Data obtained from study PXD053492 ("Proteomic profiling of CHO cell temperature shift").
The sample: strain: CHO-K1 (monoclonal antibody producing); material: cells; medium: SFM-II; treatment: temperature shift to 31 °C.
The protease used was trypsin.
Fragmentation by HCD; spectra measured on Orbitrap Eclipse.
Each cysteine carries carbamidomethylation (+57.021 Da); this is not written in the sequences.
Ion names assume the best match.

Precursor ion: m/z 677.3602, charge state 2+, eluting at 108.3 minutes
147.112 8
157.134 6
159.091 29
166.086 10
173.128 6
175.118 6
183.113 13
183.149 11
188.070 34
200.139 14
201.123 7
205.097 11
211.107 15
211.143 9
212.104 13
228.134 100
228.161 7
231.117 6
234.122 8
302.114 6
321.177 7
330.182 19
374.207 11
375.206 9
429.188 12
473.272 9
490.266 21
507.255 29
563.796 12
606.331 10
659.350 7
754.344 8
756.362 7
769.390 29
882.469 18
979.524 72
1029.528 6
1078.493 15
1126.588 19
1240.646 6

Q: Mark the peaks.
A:
- 147.11: y1
- 321.18: y3
- 507.26: y4
- 606.33: y5
- 769.39: y6
- 882.47: y7
- 979.52: y8
- 490.27: y8^2
- 1126.59: y9
- 563.80: y9^2
- 1240.65: y10
- 228.13: b2
- 375.21: b3
- 211.11: b2-NH3
- 200.14: a2
- 183.15: PI-CO internal
- 211.14: PI internal
- 374.21: PIY internal
- 473.27: PIYV internal
- 659.35: PIYVW internal
- 159.09: W immonium

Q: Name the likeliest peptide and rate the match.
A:
  INFPIYVWSSK (prob. 99%)

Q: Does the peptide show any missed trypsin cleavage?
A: No site was missed.

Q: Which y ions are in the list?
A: y1, y3, y4, y5, y6, y7, y8, y9 and y10.

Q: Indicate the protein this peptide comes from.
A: Endoplasmin (Hsp90b1, G3HQM6), residues 275 to 285.